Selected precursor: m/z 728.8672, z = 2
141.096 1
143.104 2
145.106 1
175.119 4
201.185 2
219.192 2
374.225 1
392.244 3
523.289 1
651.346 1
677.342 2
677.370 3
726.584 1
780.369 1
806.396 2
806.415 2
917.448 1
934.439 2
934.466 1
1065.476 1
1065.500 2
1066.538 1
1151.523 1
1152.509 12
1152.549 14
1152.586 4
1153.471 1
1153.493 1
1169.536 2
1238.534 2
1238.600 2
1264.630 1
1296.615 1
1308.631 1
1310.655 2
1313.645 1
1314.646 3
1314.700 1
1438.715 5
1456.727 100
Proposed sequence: (+304.21)-SMQESSGASIR (very high, 99%)
Molecular formula: C51[13C]7H101N18[15N]O22S
Theoretical neutral mass: 1455.7294 Da
Bond coverage: 6 of 10
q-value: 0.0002
Measured neutral mass: 1455.720 Da
Stretches of unproven order: S5-S9
Fragment matches: 175.119 y1, 392.244 b1, 523.289 b2, 651.346 b3, 677.370 y7, 806.396 y8, 917.448 y9-NH3, 934.466 y9, 1065.476 b8-NH3, 1065.500 y10, 1151.523 b9-H2O, 1152.509 b9-NH3, 1169.536 b9, 1264.630 b10-H2O

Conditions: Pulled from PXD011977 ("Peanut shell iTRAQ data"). The sample comes from Arachis hypogaea. The sample was digested using trypsin. Source instrument: TripleTOF 5600.